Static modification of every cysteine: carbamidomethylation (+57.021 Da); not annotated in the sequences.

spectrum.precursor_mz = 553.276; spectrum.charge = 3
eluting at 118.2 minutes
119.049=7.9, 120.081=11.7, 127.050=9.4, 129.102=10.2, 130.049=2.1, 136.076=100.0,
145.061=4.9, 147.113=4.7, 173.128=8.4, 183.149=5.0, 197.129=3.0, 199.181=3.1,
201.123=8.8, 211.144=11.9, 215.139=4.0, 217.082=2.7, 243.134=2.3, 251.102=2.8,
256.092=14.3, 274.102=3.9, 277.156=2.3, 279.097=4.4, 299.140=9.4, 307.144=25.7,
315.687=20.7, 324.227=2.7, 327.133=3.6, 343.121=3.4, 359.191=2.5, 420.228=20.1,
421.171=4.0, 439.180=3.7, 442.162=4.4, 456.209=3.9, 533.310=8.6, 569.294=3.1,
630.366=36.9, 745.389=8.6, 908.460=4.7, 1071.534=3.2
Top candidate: GSEISIYYDPLICK
Reliability: 99%
Other candidates: n/a
Formula: C75H116N16O24S | Calculated mass: 1656.8069 Da | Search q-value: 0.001 | Protein: Propionyl-CoA carboxylase alpha chain, mitochondrial (pcca-1, Q19842) | Protein positions: 424-437 | Order not shown by the fragments: G1-S2, I4-I6
Annotated peaks: 127.050 (b(2)-H2O), 129.102 (y(1)-H2O), 136.076 (immonium Y), 145.061 (b(2)), 147.113 (y(1)), 173.128 (int IS-CO), 183.149 (int PL-CO), 201.123 (int IS), 211.144 (int PL), 215.139 (int EI-CO), 217.082 (int SE), 243.134 (int EI), 251.102 (int YD-CO), 256.092 (b(3)-H2O), 274.102 (b(3)), 277.156 (int IY), 279.097 (int YD), 299.140 (int YY-CO), 307.144 (y(2)), 315.687 (y(5) 2+), 324.227 (int PLI), 327.133 (int YY), 420.228 (y(3)), 442.162 (int YYD), 456.209 (b(5)-H2O), 533.310 (y(4)), 569.294 (b(6)-H2O), 630.366 (y(5)), 745.389 (y(6)), 908.460 (y(7)), 1071.534 (y(8))

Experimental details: Species sampled: Caenorhabditis elegans. Digestion protease: trypsin. Mass spectrometer: Q Exactive HF. Fragmentation method: HCD.